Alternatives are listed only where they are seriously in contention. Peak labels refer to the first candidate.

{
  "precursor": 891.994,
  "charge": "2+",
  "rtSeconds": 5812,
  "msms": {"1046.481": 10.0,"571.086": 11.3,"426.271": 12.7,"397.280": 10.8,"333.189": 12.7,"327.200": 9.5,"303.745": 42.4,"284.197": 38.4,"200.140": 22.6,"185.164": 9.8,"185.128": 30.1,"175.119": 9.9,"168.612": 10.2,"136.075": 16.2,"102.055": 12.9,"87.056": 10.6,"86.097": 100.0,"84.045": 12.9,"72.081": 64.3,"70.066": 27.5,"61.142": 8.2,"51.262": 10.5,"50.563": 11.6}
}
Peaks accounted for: 175.12 is y1 +R | 333.19 is y3 +SA | 185.13 is b2 +AL | 284.20 is b3 +V | 397.28 is b4 +I | 72.08 is V immonium | 84.05 is E-H2O immonium | 86.10 is L/I immonium | 87.06 is N immonium | 102.06 is E immonium
Putative IDs:
1. ALVIVDEGNQNALLSAR, probability 90%
Chemical formula: C76H131N23O26
Monoisotopic mass: 1781.9636 Da
Explained intensity: 60%
Bond coverage: 5 of 16
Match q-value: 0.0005
Measured neutral mass: 1781.973 Da

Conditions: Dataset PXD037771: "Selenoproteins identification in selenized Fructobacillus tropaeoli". Sample origin: Fructobacillus tropaeoli. Experimental condition: strain: CRL 2034; material: cell-free extract; medium: MRSf; time: 24 h growth; extract: size-exclusion chromatography selenium peak fraction, trypsin digest. Peptides were generated by digestion with trypsin. The spectra come from Q Exactive HF, and fragmentation was by HCD.